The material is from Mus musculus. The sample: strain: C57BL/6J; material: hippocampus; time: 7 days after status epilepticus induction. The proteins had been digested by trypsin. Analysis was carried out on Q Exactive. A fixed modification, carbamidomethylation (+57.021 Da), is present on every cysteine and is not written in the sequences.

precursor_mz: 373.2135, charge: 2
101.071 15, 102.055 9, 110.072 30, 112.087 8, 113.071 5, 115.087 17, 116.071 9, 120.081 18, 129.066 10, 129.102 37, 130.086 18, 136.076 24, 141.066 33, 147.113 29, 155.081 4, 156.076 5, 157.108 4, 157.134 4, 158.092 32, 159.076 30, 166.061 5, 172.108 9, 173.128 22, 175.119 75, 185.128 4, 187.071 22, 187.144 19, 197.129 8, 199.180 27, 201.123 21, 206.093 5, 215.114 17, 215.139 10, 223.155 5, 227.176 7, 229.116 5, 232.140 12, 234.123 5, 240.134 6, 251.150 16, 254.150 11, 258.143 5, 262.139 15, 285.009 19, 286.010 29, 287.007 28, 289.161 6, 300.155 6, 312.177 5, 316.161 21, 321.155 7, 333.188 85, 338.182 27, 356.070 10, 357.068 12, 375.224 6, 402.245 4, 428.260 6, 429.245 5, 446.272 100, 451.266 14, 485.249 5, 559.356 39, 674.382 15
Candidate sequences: {"ADIITGR": "99%"}
Formula: C31H56N10O11 | Theoretical neutral mass: 744.4130 Da | Bond coverage: 6 of 6 | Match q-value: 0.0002 | From protein: Band 4.1-like protein 1 (Epb41l1, Q9Z2H5) | Organism: Mus musculus | Residues whose order the peaks leave open: none
Identified fragments: 175.119: y(1)+, 232.140: y(2)+, 333.188: y(3)+, 446.272: y(4)+, 559.356: y(5)+, 674.382: y(6)+, 187.071: b(2)+, 300.155: b(3)+, 157.108: y(1)-H2O+, 158.092: y(1)-NH3+, 215.114: y(2)-NH3+, 316.161: y(3)-NH3+, 428.260: y(4)-H2O+, 429.245: y(4)-NH3+, 159.076: a(2)+, 187.144: internal-IT-CO, 197.129: internal-IT-H2O, 199.180: internal-II-CO, 201.123: internal-DI-CO, 215.139: internal-IT, 227.176: internal-II, 229.116: internal-DI, 112.087: R-NH3 immonium